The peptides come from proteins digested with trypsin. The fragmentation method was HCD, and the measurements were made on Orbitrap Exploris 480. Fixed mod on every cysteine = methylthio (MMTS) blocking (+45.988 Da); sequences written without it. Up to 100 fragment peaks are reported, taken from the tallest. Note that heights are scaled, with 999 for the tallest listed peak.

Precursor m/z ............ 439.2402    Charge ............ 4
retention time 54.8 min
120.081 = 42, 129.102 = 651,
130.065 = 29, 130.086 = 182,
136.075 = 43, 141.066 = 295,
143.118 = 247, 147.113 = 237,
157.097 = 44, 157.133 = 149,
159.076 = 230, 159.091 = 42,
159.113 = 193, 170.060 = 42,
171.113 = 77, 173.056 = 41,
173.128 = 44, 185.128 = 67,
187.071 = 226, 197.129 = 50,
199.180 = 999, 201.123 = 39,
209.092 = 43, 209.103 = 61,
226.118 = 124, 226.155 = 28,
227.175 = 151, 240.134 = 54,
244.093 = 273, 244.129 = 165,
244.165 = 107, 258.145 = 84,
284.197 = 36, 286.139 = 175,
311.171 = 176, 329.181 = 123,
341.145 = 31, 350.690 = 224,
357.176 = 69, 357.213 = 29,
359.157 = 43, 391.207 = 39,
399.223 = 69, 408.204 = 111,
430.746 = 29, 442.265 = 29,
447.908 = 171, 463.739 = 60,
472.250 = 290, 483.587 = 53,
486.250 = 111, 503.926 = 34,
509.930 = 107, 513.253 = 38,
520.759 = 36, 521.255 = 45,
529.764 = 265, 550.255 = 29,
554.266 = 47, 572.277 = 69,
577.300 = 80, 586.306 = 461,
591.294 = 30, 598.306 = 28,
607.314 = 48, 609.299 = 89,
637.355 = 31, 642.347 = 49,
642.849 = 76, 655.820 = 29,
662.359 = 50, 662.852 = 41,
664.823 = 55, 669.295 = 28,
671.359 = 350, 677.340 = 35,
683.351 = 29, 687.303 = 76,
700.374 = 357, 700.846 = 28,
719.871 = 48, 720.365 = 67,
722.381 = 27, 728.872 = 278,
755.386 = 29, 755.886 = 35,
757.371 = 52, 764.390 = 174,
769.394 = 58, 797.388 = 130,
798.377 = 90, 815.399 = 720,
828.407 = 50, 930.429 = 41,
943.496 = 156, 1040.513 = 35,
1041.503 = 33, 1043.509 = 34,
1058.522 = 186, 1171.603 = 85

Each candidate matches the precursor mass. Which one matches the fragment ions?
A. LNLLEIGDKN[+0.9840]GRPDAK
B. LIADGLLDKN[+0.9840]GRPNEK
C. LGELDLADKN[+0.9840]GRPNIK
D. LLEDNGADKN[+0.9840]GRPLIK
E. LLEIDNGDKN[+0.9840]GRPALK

B, that is, LIADGLLDKN[+0.9840]GRPNEK.

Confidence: 99%
Marked peaks:
- y1-H2O, 129.102
- y1-NH3, 130.086
- internal GL-CO, 143.118
- y1, 147.113
- internal IA-CO, 157.133
- internal AD-CO, 159.076
- internal GL, 171.113
- internal DG, 173.056
- internal IA, 185.128
- internal AD, 187.071
- a2, 199.180
- b2, 227.175
- internal NE, 244.093
- y4²⁺, 244.129
- y2-H2O, 258.145
- internal GLL, 284.197
- internal DGL, 286.139
- internal PNE, 341.145
- y6²⁺, 350.690
- internal IADG, 357.176
- internal LDK, 357.213
- internal DKN[+0.9840], 359.157
- y10³⁺, 391.207
- internal DGLL, 399.223
- y7²⁺, 408.204
- y12³⁺, 447.908
- y8-NH3²⁺, 463.739
- y8²⁺, 472.250
- y13³⁺, 486.250
- y14³⁺, 509.930
- y9-H2O²⁺, 520.759
- y9-NH3²⁺, 521.255
- y9²⁺, 529.764
- y10-H2O²⁺, 577.300
- y10²⁺, 586.306
- y11²⁺, 642.849
- y12-H2O²⁺, 662.359
- y12-NH3²⁺, 662.852
- y12²⁺, 671.359
- y6-NH3, 683.351
- y6, 700.374
- y13-H2O²⁺, 719.871
- y13-NH3²⁺, 720.365
- y13²⁺, 728.872
- y14-H2O²⁺, 755.386
- y14-H2O²⁺+i, 755.886
- y14²⁺, 764.390
- y7-H2O, 797.388
- y7-NH3, 798.377
- y7, 815.399
- y8, 943.496
- y9-H2O, 1040.513
- y9-NH3, 1041.503
- y9, 1058.522
- y10, 1171.603